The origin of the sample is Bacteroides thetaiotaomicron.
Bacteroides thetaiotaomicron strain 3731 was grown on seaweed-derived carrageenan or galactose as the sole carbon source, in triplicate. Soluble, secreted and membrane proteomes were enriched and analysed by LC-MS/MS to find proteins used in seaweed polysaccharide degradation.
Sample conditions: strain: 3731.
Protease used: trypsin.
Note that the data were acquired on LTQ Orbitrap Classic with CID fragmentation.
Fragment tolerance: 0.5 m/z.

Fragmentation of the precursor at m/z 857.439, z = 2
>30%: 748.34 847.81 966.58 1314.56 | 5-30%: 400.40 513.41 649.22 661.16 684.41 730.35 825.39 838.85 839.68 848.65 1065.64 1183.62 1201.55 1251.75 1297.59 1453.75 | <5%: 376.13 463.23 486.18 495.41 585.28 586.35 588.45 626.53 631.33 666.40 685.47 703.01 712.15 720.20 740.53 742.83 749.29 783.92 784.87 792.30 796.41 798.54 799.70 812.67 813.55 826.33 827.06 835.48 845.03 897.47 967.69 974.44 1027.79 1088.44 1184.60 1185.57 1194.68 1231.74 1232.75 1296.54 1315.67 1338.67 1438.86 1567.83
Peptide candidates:
1) LM[Oxidation]DSGEVPENILPGVK, probability 99%
Modified residues: oxidation on M2; Molecular formula: C74H124N18O26S; Theoretical neutral mass: 1712.8655 Da; Explained intensity: 69%; Bonds covered: 10 of 15; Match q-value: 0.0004; Order not shown by the fragments: L1-M2, G5-E6, P8-E9, P13-V15
Interpreted peaks: 400.40 (y4), 513.41 (y5), 631.33 (b6-18), 649.22 (b6), 720.20 (a7), 730.35 (b7-18), 740.53 (y7), 748.34 (b7), 749.29 (b7 isotope), 966.58 (y9), 967.69 (y9 isotope), 974.44 (b9), 1065.64 (y10), 1088.44 (b10), 1183.62 (b11-18), 1201.55 (b11), 1251.75 (y12), 1296.54 (b12-18), 1297.59 (b12-17), 1314.56 (b12), 1315.67 (b12 isotope), 1338.67 (y13), 1453.75 (y14), 1567.83 (b15)